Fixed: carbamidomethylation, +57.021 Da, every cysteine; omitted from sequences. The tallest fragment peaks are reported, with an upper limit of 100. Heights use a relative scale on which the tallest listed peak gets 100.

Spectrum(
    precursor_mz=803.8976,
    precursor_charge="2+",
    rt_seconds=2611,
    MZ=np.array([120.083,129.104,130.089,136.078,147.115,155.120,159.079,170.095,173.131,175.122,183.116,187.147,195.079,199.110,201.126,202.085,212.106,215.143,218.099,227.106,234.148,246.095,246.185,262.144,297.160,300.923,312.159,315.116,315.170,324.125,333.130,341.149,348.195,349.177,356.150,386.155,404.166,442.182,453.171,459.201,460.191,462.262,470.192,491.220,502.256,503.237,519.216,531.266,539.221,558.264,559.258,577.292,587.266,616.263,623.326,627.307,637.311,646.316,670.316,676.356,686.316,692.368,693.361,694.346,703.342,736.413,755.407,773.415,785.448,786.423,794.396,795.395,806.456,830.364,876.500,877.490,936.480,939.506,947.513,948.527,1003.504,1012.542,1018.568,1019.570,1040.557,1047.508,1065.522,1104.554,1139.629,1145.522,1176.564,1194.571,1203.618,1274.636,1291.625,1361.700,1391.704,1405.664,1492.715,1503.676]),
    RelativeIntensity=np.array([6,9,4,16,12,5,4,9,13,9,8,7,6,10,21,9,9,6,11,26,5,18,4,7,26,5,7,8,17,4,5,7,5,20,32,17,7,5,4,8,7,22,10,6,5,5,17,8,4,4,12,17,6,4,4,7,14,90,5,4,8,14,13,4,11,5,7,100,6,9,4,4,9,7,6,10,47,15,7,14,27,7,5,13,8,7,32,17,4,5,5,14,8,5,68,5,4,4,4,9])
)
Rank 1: NMSAVTPIM(+15.99)NDELR
Confidence: strong
Mods: oxidation on M9; Formula: C65H111N19O24S2; Calculated monoisotopic mass: 1605.7491 Da; Intensity explained: 22%; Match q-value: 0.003; Taxon: Brochothrix thermosphacta
Peak assignments: 175.122 [y1+] | 646.316 [y5+] | 1003.504 [y8+] | 502.256 [y8++] | 1104.554 [y9+] | 1203.618 [y10+] | 1361.700 [y12+] | 1492.715 [y13+] | 246.095 [b2+] | 333.130 [b3+] | 404.166 [b4+] | 503.237 [b5+] | 939.506 [y8-CH4SO+] | 1040.557 [y9-CH4SO+] | 1139.629 [y10-CH4SO+] | 315.116 [b3-H2O+] | 386.155 [b4-H2O+] | 587.266 [b6-NH3+] | 218.099 [a2+]
Looks chimeric with: ISNPEEYPVDLSDK [z=2] - 147.115 [y1+] | 201.126 [b2+] | 262.144 [y2+] | 315.170 [b3+] | 349.177 [y3+] | 462.262 [y4+] | 577.292 [y5+] | 670.316 [b6+] | 773.415 [y7+] | 936.480 [y8+] | 1065.522 [y9+] | 1194.571 [y10+] | 1291.625 [y11+] | 1405.664 [y12+]

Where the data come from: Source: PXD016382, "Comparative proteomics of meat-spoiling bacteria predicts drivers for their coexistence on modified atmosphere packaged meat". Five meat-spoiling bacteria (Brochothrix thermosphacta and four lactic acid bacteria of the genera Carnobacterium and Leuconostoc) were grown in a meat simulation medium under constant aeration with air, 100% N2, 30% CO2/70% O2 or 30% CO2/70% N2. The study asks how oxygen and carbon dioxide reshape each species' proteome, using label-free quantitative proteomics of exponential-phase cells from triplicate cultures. Experimental condition: material: bacterial cells; medium: meat simulation medium; time: exponential growth phase. The digestion used trypsin. Acquisition details: instrument Q Exactive HF-X, fragmentation HCD.